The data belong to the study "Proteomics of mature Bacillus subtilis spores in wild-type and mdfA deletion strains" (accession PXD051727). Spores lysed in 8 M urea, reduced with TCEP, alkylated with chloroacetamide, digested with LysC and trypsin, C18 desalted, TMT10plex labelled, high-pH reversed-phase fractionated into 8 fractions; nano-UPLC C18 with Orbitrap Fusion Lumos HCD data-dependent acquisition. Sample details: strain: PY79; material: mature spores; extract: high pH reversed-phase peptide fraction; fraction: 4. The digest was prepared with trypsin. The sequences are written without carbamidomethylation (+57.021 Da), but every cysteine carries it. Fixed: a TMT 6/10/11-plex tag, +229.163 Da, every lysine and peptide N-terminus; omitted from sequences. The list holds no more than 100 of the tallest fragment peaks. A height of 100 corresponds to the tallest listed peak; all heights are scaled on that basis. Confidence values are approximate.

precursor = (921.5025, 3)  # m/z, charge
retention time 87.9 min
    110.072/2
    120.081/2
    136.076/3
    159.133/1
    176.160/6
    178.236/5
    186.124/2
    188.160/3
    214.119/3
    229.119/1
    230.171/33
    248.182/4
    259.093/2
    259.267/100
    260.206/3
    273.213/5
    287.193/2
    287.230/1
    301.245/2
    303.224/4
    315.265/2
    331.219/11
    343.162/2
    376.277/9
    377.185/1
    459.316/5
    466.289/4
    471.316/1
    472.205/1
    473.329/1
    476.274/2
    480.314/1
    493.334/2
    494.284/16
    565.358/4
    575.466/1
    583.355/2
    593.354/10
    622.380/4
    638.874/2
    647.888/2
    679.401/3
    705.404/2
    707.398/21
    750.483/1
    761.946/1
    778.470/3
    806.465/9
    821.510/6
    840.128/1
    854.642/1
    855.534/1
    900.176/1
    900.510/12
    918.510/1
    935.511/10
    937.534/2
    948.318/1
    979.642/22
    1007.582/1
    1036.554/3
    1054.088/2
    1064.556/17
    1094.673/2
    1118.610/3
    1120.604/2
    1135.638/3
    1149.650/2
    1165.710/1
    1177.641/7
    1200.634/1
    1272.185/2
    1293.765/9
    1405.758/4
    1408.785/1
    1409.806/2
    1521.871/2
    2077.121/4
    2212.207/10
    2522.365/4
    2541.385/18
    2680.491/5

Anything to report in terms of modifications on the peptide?
Yes, this peptide has oxidation on M16.

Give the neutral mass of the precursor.
Using (m/z − 1.00728) × 3, the mass is 2761.486 Da.

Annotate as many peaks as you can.
136.076 Y immonium; 230.171 tag ion; 303.224 a1; 331.219 b1; 343.162 internal-NVE; 376.277 y1; 377.185 internal-YVN; 459.316 y2-CH4SO; 466.289 a2; 472.205 internal-NVEE; 476.274 b2-H2O; 494.284 b2; 565.358 a3; 593.354 b3; 622.380 y3-CH4SO; 679.401 a4; 707.398 b4; 778.470 a5; 806.465 b5; 900.176 prec-CH4SO+++; 935.511 b6; 979.642 y4-CH4SO; 1036.554 a7; 1064.556 b7; 1094.673 y5-CH4SO; 1120.604 b15++; 1149.650 a8; 1165.710 y6-CH4SO; 1177.641 b8; 1293.765 y7-CH4SO; 1405.758 b10; 1408.785 y8-CH4SO; 1521.871 y9-CH4SO; 2077.121 b14

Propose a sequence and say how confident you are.
1. TYVNVEEILDQADKYM(ox)K (99%)

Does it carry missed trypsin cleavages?
1; cleavage was missed after K14.

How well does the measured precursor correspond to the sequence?
Taking 921.5012 as the calculated m/z, the error equals +1.4 ppm.